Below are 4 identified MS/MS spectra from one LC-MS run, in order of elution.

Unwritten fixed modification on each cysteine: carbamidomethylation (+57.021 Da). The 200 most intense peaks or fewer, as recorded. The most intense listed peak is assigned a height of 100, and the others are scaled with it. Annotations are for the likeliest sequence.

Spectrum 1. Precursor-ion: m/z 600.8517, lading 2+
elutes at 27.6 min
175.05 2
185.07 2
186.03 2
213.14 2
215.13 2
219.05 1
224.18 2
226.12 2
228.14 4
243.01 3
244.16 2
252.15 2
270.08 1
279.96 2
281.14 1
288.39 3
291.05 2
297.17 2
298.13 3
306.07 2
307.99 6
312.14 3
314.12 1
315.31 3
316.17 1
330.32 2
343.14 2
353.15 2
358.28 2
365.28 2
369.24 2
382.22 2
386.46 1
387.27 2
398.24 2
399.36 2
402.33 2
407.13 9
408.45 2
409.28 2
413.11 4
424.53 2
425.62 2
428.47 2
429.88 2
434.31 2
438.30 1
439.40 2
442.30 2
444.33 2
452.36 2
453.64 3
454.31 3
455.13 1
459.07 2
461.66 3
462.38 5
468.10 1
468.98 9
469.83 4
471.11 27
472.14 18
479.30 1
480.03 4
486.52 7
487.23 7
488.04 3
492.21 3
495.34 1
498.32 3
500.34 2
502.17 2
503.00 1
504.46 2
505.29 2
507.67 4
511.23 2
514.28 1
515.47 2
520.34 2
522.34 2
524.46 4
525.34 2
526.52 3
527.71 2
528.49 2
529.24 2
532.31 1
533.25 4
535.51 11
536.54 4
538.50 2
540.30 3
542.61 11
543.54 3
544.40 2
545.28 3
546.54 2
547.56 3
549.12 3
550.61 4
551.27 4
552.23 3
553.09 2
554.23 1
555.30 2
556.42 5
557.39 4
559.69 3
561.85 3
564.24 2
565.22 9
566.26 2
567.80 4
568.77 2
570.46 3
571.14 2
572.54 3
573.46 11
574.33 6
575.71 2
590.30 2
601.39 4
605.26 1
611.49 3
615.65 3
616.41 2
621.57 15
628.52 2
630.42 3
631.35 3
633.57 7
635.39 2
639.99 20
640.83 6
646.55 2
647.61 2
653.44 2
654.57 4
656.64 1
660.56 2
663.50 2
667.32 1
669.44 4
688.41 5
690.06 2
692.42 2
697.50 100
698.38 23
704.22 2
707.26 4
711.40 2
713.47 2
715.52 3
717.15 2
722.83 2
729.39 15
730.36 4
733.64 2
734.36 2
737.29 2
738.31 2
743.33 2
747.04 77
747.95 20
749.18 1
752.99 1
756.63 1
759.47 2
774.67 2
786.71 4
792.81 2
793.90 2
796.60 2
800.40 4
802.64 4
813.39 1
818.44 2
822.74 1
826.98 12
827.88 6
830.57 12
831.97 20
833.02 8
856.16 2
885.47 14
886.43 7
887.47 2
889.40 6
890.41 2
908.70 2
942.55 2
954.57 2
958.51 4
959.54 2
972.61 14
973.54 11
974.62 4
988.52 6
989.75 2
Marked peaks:
* 175.05 = y1 +R
* 830.57 = y7
* 958.51 = y8 +Q
* 243.01 = b2 +LE
* 800.40 = b7
* 353.15 = b3-H2O
* 215.13 = a2
* 885.47 = a8
* 729.39 = y6 or b6
* 959.54 = y8 M+1
Best match: LEQTKEALLR [90%]

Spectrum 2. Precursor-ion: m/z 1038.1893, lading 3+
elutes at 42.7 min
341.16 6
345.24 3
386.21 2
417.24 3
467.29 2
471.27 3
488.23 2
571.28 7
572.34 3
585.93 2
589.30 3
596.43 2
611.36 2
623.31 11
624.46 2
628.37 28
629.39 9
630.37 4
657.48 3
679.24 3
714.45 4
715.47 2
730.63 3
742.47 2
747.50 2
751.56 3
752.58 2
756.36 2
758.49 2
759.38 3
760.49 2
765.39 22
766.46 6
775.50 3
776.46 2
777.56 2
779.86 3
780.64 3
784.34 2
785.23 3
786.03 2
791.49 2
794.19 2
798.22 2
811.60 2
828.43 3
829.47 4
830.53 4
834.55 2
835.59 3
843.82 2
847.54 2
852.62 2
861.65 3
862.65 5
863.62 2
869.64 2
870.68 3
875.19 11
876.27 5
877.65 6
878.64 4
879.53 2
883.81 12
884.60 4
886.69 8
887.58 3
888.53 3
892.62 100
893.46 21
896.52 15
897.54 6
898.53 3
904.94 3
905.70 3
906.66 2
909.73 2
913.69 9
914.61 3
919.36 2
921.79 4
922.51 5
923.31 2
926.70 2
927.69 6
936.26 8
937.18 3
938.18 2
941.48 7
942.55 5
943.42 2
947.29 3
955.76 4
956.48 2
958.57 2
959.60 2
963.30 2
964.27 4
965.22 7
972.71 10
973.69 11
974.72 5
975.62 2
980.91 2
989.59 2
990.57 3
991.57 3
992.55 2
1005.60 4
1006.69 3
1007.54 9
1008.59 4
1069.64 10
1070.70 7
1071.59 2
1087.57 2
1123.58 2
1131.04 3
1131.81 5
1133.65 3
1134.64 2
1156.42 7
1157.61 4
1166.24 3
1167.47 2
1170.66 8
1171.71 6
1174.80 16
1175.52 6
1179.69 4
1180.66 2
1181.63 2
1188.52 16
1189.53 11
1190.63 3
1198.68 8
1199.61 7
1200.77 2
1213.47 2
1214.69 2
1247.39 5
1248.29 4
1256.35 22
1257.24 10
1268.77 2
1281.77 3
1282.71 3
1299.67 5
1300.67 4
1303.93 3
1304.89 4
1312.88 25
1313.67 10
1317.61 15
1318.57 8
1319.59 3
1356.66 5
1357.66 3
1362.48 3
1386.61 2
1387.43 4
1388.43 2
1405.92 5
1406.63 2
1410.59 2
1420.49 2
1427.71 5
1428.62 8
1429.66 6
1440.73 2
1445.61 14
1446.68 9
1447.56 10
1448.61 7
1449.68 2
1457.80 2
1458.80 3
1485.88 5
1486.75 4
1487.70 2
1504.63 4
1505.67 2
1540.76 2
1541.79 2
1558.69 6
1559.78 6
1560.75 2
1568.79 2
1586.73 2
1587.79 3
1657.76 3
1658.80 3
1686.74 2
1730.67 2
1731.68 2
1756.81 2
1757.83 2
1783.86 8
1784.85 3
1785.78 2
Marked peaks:
* 341.16 = y3 +PPK
* 623.31 = y6 +PGQ
* 751.56 = y7 +K
* 1007.54 = y9 +QQ
* 1170.66 = y10 +Y
* 1356.66 = y11 +W
* 1427.71 = y12 +A
* 1540.76 = y13 +L
* 973.69 = y16++ +KNY
* 1174.80 = y20++
* 1256.35 = y21++ +Y
* 1312.88 = y22++ +L
* 765.39 = b7
* 1756.81 = b16
* 624.46 = y6 M+1
* 752.58 = y7 M+1
* 766.46 = b7 M+1
* 1008.59 = y9 M+1
* 1171.71 = y10 M+1
* 1357.66 = y11 M+1
* 1541.79 = y13 M+1
* 1757.83 = b16 M+1
Best match: SSQSVLYSSNNKNYLAWYQQKPGQPPK [99%]

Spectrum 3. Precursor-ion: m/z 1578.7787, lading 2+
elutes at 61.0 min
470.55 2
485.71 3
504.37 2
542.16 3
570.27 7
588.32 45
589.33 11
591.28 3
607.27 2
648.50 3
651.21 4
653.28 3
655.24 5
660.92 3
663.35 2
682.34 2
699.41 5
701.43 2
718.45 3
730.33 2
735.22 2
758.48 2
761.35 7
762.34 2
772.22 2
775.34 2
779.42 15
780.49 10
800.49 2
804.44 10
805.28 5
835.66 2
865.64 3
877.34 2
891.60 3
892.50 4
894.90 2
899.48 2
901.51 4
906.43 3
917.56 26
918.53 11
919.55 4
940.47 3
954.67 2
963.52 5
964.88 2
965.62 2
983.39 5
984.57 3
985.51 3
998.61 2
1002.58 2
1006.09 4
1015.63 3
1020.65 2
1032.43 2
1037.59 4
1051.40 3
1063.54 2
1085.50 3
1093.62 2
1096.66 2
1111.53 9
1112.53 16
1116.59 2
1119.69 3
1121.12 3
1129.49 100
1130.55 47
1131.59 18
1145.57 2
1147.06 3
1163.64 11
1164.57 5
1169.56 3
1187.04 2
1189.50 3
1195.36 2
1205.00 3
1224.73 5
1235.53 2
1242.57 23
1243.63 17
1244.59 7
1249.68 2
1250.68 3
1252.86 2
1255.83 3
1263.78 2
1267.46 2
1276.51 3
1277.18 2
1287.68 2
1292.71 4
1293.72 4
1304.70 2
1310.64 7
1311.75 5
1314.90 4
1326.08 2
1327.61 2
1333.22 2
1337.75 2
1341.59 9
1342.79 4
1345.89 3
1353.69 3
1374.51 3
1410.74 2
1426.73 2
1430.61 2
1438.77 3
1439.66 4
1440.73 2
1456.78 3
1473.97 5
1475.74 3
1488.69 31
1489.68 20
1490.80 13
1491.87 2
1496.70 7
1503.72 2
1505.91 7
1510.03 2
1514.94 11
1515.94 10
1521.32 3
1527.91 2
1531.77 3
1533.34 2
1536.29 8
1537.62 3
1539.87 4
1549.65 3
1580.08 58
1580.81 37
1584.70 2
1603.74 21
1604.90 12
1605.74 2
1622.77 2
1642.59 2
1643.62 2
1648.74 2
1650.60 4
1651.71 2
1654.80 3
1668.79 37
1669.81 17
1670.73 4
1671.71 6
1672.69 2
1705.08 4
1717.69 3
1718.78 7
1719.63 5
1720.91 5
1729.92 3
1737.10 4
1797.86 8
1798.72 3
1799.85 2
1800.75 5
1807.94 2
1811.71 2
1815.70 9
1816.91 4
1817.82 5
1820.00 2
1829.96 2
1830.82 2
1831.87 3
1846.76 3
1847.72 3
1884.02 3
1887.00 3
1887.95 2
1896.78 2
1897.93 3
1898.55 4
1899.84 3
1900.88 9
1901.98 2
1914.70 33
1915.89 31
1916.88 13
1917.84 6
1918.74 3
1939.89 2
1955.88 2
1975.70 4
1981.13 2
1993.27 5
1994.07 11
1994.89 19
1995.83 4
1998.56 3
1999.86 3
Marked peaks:
* 588.32 = y5
* 804.44 = y7 +SE
* 917.56 = y8 +I
* 1129.49 = y10 +PD
* 1242.57 = y11 +I
* 1341.59 = y12 +V
* 1488.69 = y13 +F
* 1603.74 = y14 +D
* 1718.78 = y15 +D
* 1846.76 = y16 +Q
* 1994.07 = y17 +F
* 1514.94 = y26++
* 779.42 = b6
* 963.52 = b8 +PS
* 1163.64 = b10 +SI
* 1310.64 = b11 +F
* 1438.77 = b12 +Q
* 1668.79 = b14 +DD
* 1815.70 = b15 +F
* 570.27 = y5-H2O
* 1111.53 = y10-H2O
* 1112.53 = y10-NH3
* 761.35 = b6-H2O
* 1292.71 = b11-H2O
* 1293.72 = b11-NH3
* 1797.86 = b15-H2O
* 1897.93 = b16-NH3
* 1410.74 = a12
* 589.33 = y5 M+1
* 805.28 = y7 M+1
* 918.53 = y8 M+1
* 1130.55 = y10 M+1
* 1164.57 = b10 M+1
* 1243.63 = y11 M+1
* 1311.75 = b11 M+1
* 1489.68 = y13 M+1
* 1604.90 = y14 M+1
* 1669.81 = b14 M+1
* 1719.63 = y15 M+1
* 1847.72 = y16 M+1
Best match: KKEVYMPSSIFQDDFVIPDISEPGTWK [99%]

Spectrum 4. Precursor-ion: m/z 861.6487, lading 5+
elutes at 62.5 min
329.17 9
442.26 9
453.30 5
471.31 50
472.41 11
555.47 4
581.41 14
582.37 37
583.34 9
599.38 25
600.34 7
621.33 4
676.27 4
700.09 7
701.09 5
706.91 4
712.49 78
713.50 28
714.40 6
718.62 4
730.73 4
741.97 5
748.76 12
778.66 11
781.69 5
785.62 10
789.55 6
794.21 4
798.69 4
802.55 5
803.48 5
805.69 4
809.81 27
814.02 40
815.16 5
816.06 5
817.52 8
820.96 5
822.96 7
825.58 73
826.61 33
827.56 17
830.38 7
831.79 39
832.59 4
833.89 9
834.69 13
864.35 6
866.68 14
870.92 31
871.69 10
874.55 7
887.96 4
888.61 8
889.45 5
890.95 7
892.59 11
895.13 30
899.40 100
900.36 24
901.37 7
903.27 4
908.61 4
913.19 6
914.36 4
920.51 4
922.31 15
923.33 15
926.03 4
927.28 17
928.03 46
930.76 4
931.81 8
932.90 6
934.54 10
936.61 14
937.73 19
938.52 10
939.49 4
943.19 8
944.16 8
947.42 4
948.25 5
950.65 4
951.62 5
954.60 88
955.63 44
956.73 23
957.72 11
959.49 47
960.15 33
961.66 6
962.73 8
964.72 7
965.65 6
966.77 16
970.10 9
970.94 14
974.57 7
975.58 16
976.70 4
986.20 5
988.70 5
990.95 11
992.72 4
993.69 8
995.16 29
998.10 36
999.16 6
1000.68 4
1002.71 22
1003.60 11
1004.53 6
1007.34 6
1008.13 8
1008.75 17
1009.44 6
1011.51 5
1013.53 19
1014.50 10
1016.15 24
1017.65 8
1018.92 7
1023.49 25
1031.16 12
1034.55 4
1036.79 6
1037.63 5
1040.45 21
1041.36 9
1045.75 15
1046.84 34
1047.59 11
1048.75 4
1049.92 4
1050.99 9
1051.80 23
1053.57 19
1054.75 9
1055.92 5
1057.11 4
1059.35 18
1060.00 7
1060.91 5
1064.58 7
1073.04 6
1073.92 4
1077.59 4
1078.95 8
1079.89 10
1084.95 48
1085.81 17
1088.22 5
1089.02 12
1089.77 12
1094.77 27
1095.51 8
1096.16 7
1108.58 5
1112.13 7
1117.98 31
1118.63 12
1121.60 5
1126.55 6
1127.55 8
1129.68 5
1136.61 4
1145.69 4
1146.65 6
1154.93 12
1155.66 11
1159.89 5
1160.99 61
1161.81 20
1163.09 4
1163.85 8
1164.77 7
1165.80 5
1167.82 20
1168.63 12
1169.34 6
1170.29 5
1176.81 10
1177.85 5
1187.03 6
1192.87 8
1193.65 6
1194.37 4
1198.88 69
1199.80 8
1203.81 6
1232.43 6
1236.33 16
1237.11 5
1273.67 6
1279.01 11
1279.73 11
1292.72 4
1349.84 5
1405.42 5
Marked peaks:
* 471.31 = y5
* 599.38 = y6 +Q
* 712.49 = y7 +I
* 825.58 = y8 +L
* 954.60 = y9 +E
* 1053.57 = y10 +V
* 1167.82 = y11 +N
* 329.17 = b3 +NTL
* 442.26 = b4 +I
* 555.47 = b5 +I
* 1002.71 = b17++
* 1046.84 = b26+++
* 1084.95 = b27+++ +N
* 1117.98 = b28+++ +V
* 1160.99 = b29+++ +E
* 581.41 = y6-H2O
* 582.37 = y6-NH3
* 936.61 = y9-H2O
* 1059.35 = y18++ or b18++
* 1094.77 = y19++ or b19++
* 472.41 = y5 M+1
* 583.34 = y6-NH3 M+1
* 600.34 = y6 M+1
* 713.50 = y7 M+1
* 826.61 = y8 M+1
* 955.63 = y9 M+1
* 1054.75 = y10 M+1
* 1168.63 = y11 M+1
Best match: NTLIIYLDKVSHSEDDCLAFKVHQYFNVELIQPGAVK [98%]

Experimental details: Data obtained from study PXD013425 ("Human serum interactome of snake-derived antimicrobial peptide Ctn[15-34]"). Species sampled: Homo sapiens. Proteins were subjected to digestion with trypsin. Note that the data were acquired on LTQ Orbitrap Velos with CID fragmentation. Low-resolution MS/MS; allow 0.5 m/z on fragment masses.